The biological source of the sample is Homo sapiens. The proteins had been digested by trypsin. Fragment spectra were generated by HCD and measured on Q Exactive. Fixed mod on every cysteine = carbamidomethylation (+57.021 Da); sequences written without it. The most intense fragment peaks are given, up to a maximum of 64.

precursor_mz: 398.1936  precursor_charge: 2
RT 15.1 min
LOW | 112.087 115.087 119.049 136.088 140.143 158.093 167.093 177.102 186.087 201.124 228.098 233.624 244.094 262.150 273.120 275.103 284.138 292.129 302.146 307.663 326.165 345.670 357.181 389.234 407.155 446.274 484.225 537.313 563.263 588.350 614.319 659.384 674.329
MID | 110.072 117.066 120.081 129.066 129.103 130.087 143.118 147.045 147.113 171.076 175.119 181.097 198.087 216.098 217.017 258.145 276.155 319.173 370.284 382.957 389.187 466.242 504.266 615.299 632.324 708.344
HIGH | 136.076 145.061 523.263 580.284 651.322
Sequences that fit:
1. SGAGGFGSR (0.99)
Modified residues: none
Calculated mass: 794.3671 Da
Backbone bonds with an ion: 8 of 8
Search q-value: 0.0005
Protein's organism: Homo sapiens
Observed mass: 794.373 Da
Order taken from the database: none
Fragment assignments:
* 112.087 = R-NH3 immonium
* 117.066 = a(2)
* 120.081 = F immonium
* 129.066 = internal GA
* 145.061 = b(2)
* 158.093 = y(1)-NH3
* 175.119 = y(1)
* 186.087 = internal GAG
* 198.087 = b(3)-H2O
* 216.098 = b(3)
* 233.624 = y(4)++
* 262.150 = y(2)
* 273.120 = b(4)
* 292.129 = internal FGS
* 302.146 = y(3)-NH3
* 319.173 = y(3)
* 326.165 = y(7)++
* 345.670 = y(8)-H2O++
* 389.187 = prec-H2O++
* 466.242 = y(4)
* 523.263 = y(5)
* 563.263 = y(6)-NH3
* 580.284 = y(6)
* 651.322 = y(7)
* 708.344 = y(8)